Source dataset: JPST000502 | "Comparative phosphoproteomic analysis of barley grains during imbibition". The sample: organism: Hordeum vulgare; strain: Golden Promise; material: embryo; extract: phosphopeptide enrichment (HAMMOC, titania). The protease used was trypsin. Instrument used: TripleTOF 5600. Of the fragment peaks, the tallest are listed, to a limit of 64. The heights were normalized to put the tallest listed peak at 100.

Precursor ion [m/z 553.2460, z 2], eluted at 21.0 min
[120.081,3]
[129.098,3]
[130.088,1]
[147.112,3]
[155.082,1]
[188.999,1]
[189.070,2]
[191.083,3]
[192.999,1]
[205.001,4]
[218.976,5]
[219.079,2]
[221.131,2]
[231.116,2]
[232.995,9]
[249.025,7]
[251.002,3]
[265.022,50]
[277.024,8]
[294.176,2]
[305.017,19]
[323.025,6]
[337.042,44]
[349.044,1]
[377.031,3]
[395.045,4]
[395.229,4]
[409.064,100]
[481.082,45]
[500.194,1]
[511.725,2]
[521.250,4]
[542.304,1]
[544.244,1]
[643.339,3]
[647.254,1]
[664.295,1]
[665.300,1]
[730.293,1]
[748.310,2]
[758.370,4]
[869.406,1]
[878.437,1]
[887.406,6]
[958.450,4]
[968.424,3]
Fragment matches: 147.112 = y1; 294.176 = y2; 395.229 = y3; 542.304 = y4; 643.339 = y5; 758.370 = y6; 887.406 = y7; 958.450 = y8; 219.079 = b2; 130.088 = y1-NH3; 869.406 = y7-H2O; 155.082 = b2-CH4SO; 500.194 = b5-CH4SO; 748.310 = b7-CH4SO; 191.083 = a2; 521.250 = precursor-CH4SO^2; 544.244 = precursor-H2O^2; 120.081 = imm. F
Call: M[Oxidation]AEDTFTFK (probable, 90%)
Mods: oxidation on M1 | Chemical formula: C49H72N10O17S | Precursor mass error: -2.1 ppm | Explained intensity: 13% | Cleavages seen: 8 of 8 | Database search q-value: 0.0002 | Observed mass: 1104.477 Da